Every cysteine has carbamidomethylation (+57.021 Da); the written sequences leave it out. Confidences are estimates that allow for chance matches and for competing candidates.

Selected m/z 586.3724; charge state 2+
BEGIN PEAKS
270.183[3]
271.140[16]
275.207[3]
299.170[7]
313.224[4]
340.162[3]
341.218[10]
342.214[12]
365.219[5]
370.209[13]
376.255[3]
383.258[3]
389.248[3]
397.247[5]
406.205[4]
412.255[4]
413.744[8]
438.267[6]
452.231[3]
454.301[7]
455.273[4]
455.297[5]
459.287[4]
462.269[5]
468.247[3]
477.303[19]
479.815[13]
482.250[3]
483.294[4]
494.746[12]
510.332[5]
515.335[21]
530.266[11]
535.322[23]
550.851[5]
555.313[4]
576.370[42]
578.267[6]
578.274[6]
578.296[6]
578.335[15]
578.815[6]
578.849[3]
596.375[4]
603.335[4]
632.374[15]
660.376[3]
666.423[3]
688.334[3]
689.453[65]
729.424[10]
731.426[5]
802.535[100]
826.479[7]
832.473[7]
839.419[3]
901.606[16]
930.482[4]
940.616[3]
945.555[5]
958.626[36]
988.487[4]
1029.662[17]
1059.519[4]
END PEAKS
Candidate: AAAGVIIVTTKK
Certainty: very high, 99%
Modifications: none | Molecular formula: C53H98N14O15 | Error: -2.9 ppm | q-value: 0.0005 | Measured neutral mass: 1170.730 Da
Peaks accounted for: 270.18 [int(GVI)] | 271.14 [b4] | 275.21 [y2] | 299.17 [int(AAGV)] | 341.22 [int(AGVI)] | 342.21 [a5] | 370.21 [b5] | 376.26 [y3] | 455.30 [a6] | 459.29 [y4-H2O] | 477.30 [y4] | 479.82 [y9++] | 483.29 [b6] | 515.34 [y10++] | 550.85 [y11++] | 576.37 [y5] | 596.38 [b7] | 689.45 [y6] | 802.54 [y7] | 901.61 [y8] | 940.62 [y9-H2O] | 958.63 [y9] | 1029.66 [y10]

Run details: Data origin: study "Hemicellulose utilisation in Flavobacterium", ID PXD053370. The sample analysed here came from Flavobacterium sp. F52. Sample conditions: strain: DSM2064 (UW101); material: whole cells; medium: minimal A medium with xyloglucan. Digestion was done with trypsin. MS used: Orbitrap Fusion.